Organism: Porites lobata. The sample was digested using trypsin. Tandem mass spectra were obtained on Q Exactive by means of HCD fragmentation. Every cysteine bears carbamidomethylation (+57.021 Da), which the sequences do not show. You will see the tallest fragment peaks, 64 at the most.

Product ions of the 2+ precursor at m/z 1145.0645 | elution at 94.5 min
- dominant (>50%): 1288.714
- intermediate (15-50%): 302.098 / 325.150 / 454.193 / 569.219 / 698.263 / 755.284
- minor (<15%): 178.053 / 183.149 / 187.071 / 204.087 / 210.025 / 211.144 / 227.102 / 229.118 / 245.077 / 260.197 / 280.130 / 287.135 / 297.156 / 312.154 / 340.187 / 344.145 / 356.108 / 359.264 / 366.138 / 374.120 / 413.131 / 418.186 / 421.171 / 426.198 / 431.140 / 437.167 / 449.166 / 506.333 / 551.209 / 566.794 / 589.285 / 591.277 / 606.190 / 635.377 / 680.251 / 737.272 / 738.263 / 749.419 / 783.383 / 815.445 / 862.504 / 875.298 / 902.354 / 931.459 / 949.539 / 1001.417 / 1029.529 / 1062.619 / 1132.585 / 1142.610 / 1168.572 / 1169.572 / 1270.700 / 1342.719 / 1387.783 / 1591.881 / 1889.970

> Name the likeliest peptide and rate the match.
[-17.0265]-QNVEDEGFVPELSLNEFVIK 0.99

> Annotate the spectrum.
| m/z | ion |
|---|---|
| 187.071 | internal EG |
| 227.102 | internal PE |
| 229.118 | internal VE |
| 245.077 | internal ED |
| 260.197 | y2 |
| 297.156 | a3 |
| 302.098 | internal DEG |
| 325.150 | b3 |
| 340.187 | internal PEL |
| 344.145 | internal VED |
| 356.108 | internal EDE-H2O |
| 359.264 | y3 |
| 374.120 | internal EDE |
| 426.198 | a4 |
| 431.140 | internal EDEG |
| 437.167 | b4-NH3 |
| 449.166 | internal DEGF |
| 454.193 | b4 |
| 506.333 | y4 |
| 551.209 | b5-H2O |
| 569.219 | b5 |
| 635.377 | y5 |
| 680.251 | b6-H2O |
| 698.263 | b6 |
| 737.272 | b7-H2O |
| 738.263 | b7-NH3 |
| 749.419 | y6 |
| 755.284 | b7 |
| 862.504 | y7 |
| 902.354 | b8 |
| 949.539 | y8 |
| 1001.417 | b9 |
| 1062.619 | y9 |
| 1270.700 | y11-H2O |
| 1288.714 | y11 |
| 1387.783 | y12 |
| 1591.881 | y14 |

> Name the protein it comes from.
Uncharacterized protein (PLOB_00034786, A0ABN8P1X6), residues 88 to 107.

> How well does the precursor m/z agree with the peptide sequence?
theoretical_mz=1145.0679; error=-3.0 ppm.